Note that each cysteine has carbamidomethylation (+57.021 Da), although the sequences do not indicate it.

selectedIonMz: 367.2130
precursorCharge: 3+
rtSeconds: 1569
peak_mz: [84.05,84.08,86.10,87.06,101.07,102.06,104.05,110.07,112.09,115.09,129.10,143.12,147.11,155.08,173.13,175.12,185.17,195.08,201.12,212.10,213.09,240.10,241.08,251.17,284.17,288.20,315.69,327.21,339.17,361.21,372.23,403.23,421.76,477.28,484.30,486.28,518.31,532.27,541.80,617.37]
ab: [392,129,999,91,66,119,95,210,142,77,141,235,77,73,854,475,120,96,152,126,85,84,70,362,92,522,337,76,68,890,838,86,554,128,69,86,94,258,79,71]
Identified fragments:
86.10	immonium L/I
361.21	prec-H2O+++
372.23	y6++
421.76	y7++
175.12	y1+
84.05	immonium E-H2O
251.17	y4++
315.69	y5++
112.09	immonium R-NH3
477.28	y8-H2O++
102.06	immonium E
486.28	y8++
240.10	b2-H2O+
327.21	internal-AVR
241.08	b2-NH3+
484.30	y4-NH3+
339.17	b3-H2O+
101.07	a1+
Best hit: QEVLEAVRR
Match probability: 99%
Next best: n/a
Modified residues: none; Precursor error: +2.4 ppm; Matched intensity: 60%; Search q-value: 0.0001; Precursor neutral mass: 1098.617 Da

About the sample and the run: This one is from Moorella thermoacetica ATCC 39073. The sample: strain: ATCC 39073; material: spores; treatment: sporulation at 55 °C; medium: meat liver agar; extract: total spore protein extract. Proteins were digested with trypsin. For these measurements the instrument was Exactive Plus and fragmentation was done by HCD.